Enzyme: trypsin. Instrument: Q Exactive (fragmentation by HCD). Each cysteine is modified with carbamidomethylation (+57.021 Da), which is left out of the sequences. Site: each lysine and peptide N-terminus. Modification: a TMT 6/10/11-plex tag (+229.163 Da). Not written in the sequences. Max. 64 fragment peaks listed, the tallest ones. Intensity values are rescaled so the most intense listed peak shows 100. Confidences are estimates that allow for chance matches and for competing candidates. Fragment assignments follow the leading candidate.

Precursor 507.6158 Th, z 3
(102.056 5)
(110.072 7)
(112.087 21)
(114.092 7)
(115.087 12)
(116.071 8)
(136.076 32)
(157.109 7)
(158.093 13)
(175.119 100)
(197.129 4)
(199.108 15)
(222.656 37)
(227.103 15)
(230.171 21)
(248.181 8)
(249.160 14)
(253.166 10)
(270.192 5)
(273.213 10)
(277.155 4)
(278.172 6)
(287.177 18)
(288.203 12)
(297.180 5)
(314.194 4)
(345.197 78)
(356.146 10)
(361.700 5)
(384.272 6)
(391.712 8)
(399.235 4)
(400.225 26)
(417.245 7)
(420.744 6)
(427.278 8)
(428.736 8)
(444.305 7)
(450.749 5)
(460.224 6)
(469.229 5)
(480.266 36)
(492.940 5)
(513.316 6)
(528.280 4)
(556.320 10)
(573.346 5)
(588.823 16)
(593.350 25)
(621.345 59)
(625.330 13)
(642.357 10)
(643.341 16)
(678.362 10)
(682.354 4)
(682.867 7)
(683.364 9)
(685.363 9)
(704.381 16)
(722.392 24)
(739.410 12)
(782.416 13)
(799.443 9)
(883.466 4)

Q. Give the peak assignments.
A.
175.119: y1
444.305: y3
222.656: y3(2+)
573.346: y4
287.177: y4(2+)
799.443: y6
400.225: y6(2+)
450.749: y7(2+)
588.823: y9(2+)
345.197: b1
621.345: b3
722.392: b4
157.109: y1-18
158.093: y1-17
314.194: y2-17
427.278: y3-17
556.320: y4-17
278.172: y4-18(2+)
685.363: y5-17
782.416: y6-17
391.712: y6-17(2+)
883.466: y7-17
704.381: b4-18
480.266: a2
593.350: a3
199.108: int TP
227.103: int PE
249.160: int YI-28
270.192: int LR
277.155: int YI
356.146: int PEE
399.235: int ELR
469.229: int PEEL
528.280: int EELR
625.330: int PEELR
102.056: imm(E)
112.087: imm(R-17)
136.076: imm(Y)
230.171: whole tag

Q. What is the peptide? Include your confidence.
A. N[Deamidated]YITPEELRR 99%

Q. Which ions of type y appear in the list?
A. y1, y3, y4, y6, y7 and y9.